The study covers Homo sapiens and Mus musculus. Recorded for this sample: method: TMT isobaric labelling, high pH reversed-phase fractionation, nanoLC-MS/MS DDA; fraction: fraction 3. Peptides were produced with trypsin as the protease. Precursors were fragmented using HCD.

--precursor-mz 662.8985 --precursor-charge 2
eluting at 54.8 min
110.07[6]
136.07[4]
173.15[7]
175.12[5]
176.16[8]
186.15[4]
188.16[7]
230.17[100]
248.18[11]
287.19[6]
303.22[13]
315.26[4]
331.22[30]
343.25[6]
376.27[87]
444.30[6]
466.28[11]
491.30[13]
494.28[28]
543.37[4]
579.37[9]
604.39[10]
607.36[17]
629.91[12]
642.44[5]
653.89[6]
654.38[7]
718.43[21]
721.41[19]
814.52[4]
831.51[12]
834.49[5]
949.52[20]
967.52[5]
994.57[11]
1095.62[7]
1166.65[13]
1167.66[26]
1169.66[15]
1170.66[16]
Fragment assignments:
- y1+ +K[TMT6plex], 376.27
- y2+ +D, 491.30
- y3+ +L, 604.39
- y4+ +N, 718.43
- y5+ +I, 831.51
- y6+ +Y, 994.57
- b1+ +[TMT6plex]-T, 331.22
- b2+ +Y, 494.28
- b3+ +I, 607.36
- b4+ +N, 721.41
- b5+ +L, 834.49
- b6+ +D, 949.52
- a1+, 303.22
- a2+, 466.28
- a3+, 579.37
- precursor-H2O++, 653.89
- precursor-NH3++, 654.38
- immonium Y, 136.07
- intact tag, 230.17
Best hit: [TMT6plex]-TYINLDK[TMT6plex]
Chance of being right: 99%
PTMs: a TMT 6/10/11-plex tag on the N-terminus and a TMT 6/10/11-plex tag on K7
Chemical formula: C55[13C]8H103N11[15N]2O17
Theoretical neutral mass: 1323.7804 Da
Backbone bonds with an ion: 6 of 6
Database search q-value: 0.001
Precursor neutral mass: 1323.782 Da
Specificity: one end was not made by the enzyme
Order not shown by the fragments: none